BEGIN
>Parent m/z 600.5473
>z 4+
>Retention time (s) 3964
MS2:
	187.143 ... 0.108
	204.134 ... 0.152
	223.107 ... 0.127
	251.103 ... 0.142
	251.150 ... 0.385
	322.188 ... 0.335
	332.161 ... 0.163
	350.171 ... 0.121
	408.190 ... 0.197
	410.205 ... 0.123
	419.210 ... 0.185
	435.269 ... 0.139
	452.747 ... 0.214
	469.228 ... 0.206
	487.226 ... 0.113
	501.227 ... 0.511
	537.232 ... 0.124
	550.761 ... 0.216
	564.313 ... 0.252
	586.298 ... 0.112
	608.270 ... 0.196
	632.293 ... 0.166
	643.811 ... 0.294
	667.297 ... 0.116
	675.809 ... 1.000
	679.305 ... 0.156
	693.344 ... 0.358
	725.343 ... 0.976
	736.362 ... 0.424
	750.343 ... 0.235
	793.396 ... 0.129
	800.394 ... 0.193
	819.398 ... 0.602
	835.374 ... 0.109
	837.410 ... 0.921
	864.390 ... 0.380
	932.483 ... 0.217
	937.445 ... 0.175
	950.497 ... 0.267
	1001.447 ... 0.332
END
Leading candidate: LHALEGDTIVSYVHNAAAEGM[Oxidation]GK, near certain
Formula: C103H163N29O35S | Error: +0.6 ppm | Bonds covered: 18 of 22 | Observed mass: 2398.160 Da | Order not shown by the fragments: L1-H2, G6-D7, G20-M21, G22-K23
Fragment matches: 675.809 y13++, 725.343 y14++, 837.410 b8, 819.398 b8-H2O, 501.227 y10++, 736.362 b7, 251.150 b2, 864.390 y9, 693.344 y14-CH4SO++, 322.188 b3, 1001.447 y10, 643.811 y13-CH4SO++, 950.497 b9, 564.313 b5, 750.343 y8, 932.483 b9-H2O, 550.761 y11++, 469.228 y10-CH4SO++, 408.190 y4, 608.270 y6, 800.394 precursor+++, 419.210 b8++, 937.445 y10-CH4SO, 632.293 y12++, 332.161 VSY-H2O internal, 679.305 y7, 204.134 y2, 251.103 SY internal, 435.269 b4, 223.107 SY-CO internal, 537.232 y5, 410.205 b8-H2O++, 350.171 VSY internal, 667.297 y13-NH3++

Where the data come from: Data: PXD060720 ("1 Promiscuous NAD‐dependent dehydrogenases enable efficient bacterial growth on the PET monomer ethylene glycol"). Sample from Paracoccus denitrificans SD1. Conditions of this sample: material: cells. Enzymatic digestion was performed using trypsin. The instrument in this experiment was Orbitrap Exploris 480; ions were fragmented by HCD.